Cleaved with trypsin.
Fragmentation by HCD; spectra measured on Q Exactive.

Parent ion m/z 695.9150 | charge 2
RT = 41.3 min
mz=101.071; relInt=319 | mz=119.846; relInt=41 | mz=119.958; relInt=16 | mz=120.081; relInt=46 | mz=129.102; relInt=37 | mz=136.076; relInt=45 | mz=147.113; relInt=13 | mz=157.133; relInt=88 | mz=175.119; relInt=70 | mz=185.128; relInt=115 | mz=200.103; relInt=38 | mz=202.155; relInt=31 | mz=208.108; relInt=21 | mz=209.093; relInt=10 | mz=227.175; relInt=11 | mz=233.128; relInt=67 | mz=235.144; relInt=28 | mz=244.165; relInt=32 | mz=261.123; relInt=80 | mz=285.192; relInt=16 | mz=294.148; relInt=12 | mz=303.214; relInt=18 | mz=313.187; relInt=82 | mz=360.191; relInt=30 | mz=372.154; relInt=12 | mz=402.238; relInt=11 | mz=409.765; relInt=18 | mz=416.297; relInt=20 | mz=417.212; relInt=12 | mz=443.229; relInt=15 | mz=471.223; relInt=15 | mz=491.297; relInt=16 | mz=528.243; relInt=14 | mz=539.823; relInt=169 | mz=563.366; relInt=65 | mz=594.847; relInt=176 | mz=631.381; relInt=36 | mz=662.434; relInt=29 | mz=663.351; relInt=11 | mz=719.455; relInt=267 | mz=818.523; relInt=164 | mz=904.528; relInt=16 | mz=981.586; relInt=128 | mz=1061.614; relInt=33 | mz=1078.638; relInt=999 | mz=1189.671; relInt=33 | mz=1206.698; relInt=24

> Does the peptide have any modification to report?
Modifications to report: none.

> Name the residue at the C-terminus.
Arginine (R)

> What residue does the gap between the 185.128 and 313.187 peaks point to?
The difference is 128.059, which corresponds to glutamine (Q), residue mass 128.059.

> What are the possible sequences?
LAQPYVGVFLKR, 99%

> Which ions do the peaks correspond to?
101.07 is imm. Q; 120.08 is imm. F; 136.08 is imm. Y; 157.13 is a(2); 175.12 is y(1); 185.13 is b(2); 200.10 is int(AQ); 233.13 is int(PY-CO); 261.12 is int(PY); 285.19 is a(3); 303.21 is y(2); 313.19 is b(3); 360.19 is int(PYV); 409.77 is y(7)^2+; 416.30 is y(3); 417.21 is int(PYVG); 491.30 is y(8)^2+; 539.82 is y(9)^2+; 563.37 is y(4); 662.43 is y(5); 663.35 is int(PYVGVF); 719.46 is y(6); 818.52 is y(7); 981.59 is y(8); 1061.61 is y(9)-NH3; 1078.64 is y(9); 1189.67 is y(10)-NH3; 1206.70 is y(10)